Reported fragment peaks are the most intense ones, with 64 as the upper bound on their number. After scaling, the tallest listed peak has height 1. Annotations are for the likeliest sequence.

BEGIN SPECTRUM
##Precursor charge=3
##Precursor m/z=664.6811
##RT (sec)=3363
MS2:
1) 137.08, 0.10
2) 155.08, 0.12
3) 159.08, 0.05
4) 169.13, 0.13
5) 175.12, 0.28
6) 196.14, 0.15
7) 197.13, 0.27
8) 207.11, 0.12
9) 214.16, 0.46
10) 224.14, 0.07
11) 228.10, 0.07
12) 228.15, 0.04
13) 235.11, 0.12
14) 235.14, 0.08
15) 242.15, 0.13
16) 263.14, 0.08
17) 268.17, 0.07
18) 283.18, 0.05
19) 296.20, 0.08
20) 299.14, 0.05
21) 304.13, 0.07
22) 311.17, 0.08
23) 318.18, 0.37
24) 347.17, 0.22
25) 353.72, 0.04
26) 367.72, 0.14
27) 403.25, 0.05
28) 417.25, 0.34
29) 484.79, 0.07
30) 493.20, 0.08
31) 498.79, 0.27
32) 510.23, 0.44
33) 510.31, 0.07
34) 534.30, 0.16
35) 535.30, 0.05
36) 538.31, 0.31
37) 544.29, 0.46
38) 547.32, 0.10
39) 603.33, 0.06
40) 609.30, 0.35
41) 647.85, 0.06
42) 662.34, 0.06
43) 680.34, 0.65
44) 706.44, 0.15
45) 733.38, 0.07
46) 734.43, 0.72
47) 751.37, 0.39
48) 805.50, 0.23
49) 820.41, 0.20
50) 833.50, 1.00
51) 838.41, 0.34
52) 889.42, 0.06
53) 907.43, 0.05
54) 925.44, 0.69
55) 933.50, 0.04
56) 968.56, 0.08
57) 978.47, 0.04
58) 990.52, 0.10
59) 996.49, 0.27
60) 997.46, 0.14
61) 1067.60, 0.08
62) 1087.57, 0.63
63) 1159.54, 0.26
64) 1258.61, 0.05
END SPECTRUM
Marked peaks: internal PG = 155.08, internal AS = 159.08, internal VP-CO = 169.13, y1 = 175.12, internal VP = 197.13, internal YA-CO = 207.11, b2 = 228.15, internal YA = 235.11, internal VY-CO = 235.14, internal VY = 263.14, internal VPV = 296.20, internal PGGV = 311.17, b7 2+ = 318.18, y3 = 347.17, b8 2+ = 367.72, b9 2+ = 417.25, y4-NH3 = 493.20, b10 2+ = 498.79, y4 = 510.23, a6 = 510.31, b11 2+ = 534.30, b6 = 538.31, y5 = 609.30, b14-H2O 2+ = 647.85, y6 = 680.34, a8 = 706.44, b8 = 734.43, y7 = 751.37, a9 = 805.50, b9 = 833.50, y8 = 838.41, y9-H2O = 907.43, y9 = 925.44, y10-H2O = 978.47, b11 = 1067.60, y11 = 1159.54, y12 = 1258.61
Match: ARPGGVPVVYASSAAVYGDR
Reliability: high, 99%
Modified residues: none
Chemical formula: C88H138N26O27
Theoretical neutral mass: 1991.0225 Da
Precursor mass error: -0.5 ppm
Intensity explained: 71%
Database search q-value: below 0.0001
Observed mass: 1991.021 Da
Order taken from the database: A1-R2, P3-V6, G18-D19
Probable co-eluting peptide: QIPGLSADATISR/2 at m/z 664.86, with b2 = 242.15, y5 = 547.32, y6 = 662.34, y7 = 733.38, y8 = 820.41, y9 = 933.50, y10 = 990.52, y11 = 1087.57

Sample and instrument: Sample origin: Paracoccus denitrificans PD1222. Experimental condition: strain: PD1222; material: cells; time: mid-exponential phase; extract: SDS lysate, tryptic peptides (SP3). Cleaved with trypsin. Instrument | Q Exactive.